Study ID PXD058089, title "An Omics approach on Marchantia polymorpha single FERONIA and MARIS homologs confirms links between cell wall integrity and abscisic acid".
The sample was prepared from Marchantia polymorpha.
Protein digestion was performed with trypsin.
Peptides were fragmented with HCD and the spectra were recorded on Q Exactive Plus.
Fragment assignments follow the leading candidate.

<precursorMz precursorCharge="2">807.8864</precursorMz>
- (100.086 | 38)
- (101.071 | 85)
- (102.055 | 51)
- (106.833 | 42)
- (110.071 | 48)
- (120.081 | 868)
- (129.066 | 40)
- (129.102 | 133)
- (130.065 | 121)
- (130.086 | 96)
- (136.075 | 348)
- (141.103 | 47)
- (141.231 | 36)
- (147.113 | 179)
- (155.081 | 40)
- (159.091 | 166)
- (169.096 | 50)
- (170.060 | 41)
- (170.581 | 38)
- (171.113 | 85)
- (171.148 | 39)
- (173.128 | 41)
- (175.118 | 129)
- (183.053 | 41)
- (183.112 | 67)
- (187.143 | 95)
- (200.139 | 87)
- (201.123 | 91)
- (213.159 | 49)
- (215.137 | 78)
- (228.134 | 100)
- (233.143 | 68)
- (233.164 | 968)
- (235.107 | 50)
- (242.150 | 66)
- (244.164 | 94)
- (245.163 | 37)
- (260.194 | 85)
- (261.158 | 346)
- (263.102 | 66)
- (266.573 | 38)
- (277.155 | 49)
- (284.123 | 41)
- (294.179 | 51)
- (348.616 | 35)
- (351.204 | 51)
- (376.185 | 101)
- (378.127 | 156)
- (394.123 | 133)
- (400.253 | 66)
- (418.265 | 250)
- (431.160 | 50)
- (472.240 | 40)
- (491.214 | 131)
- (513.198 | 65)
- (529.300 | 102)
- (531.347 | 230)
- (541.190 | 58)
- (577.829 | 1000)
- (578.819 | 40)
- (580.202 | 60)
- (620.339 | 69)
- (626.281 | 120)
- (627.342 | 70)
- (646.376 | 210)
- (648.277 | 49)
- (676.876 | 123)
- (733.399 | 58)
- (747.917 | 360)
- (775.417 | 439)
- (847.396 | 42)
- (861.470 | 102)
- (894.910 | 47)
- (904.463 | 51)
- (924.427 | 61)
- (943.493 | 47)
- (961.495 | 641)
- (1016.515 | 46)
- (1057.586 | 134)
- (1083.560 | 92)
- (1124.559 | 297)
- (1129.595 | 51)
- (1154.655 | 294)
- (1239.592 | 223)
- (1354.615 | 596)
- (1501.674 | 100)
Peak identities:
102.055	imm E
120.081	imm F
129.102	y(1)-H2O+
130.086	y(1)-NH3+
136.075	imm Y
147.113	y(1)+
159.091	imm W
171.113	internal-IG
187.143	internal-TI-CO
215.137	internal-TI
233.164	a(2)+
235.107	internal-FD-CO
260.194	y(2)+
261.158	b(2)+
263.102	internal-FD
376.185	b(3)+
378.127	internal-FDD
394.123	internal-DDY
400.253	y(4)-H2O+
418.265	y(4)+
472.240	y(8)-H2O++
491.214	b(4)+
531.347	y(5)+
541.190	internal-FDDY
580.202	internal-DDYW
646.376	y(6)+
775.417	y(7)+
943.493	y(8)-H2O+
961.495	y(8)+
1124.559	y(9)+
1239.592	y(10)+
1354.615	y(11)+
1501.674	y(12)+
Top candidate: LFDDYWEDIGTIK
Confidence: high, 99%
Elemental formula: C76H107N15O24
Monoisotopic mass: 1613.7613 Da
Precursor mass error: -1.9 ppm
Bond coverage: 11 of 12
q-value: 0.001
Protein match: glucose-1-phosphate adenylyltransferase (AXG93_4080s1120, A0A176VWH1)